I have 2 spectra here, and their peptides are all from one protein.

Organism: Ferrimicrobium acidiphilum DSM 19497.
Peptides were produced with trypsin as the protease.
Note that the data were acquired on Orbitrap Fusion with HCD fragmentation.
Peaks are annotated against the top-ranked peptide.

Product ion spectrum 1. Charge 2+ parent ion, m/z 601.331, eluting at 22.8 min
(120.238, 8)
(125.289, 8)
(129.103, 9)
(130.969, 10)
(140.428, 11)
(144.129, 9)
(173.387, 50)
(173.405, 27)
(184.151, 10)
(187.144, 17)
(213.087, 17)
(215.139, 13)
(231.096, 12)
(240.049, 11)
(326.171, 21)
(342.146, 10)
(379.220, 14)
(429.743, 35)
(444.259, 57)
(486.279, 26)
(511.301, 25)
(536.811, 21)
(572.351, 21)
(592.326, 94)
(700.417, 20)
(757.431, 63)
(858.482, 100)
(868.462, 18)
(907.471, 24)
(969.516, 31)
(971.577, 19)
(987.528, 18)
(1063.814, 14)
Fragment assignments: {"y4": 444.259, "y5": 572.351, "y6": 700.417, "y7": 757.431, "y7²⁺": 379.220, "y8": 858.482, "y8²⁺": 429.743, "y9": 971.577, "y9²⁺": 486.279, "y10²⁺": 536.811, "b2": 231.096, "b2-H2O": 213.087, "b3-H2O": 326.171, "precursor-H2O²⁺": 592.326, "int TI-CO": 187.144, "int TI": 215.139}
Candidate: ETITGQKPATR
Estimated probability: 99%

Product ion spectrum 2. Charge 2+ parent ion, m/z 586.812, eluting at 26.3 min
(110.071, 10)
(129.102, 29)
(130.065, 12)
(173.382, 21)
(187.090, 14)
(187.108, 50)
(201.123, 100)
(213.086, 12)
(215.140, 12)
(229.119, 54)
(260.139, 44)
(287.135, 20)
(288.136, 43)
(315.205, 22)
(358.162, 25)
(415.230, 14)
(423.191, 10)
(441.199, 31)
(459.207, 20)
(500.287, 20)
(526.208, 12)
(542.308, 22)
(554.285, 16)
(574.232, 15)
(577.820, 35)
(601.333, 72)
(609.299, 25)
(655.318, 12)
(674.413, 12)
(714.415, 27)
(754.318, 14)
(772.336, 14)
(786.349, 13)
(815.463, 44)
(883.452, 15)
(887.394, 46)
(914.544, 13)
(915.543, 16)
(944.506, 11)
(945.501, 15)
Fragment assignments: {"y2": 187.108, "y3": 315.205, "y5": 500.287, "y6": 601.333, "y7": 714.415, "y8": 815.463, "y9": 944.506, "b2": 229.119, "b3": 358.162, "b4": 459.207, "b4-H2O": 441.199, "b5-H2O": 554.285, "a2": 201.123, "int TI": 215.140, "int TGQ": 287.135, "int TGQK": 415.230}
Candidate: DLETITGQKPA
Estimated probability: 99%

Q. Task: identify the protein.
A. Large ribosomal subunit protein uL5 (rplE, A0A0D8FXN9).

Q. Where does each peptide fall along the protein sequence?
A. DLETITGQKPA (63-73), ETITGQKPATR (65-75).

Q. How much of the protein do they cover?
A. Residue count: 13 covered of 189 total (7%).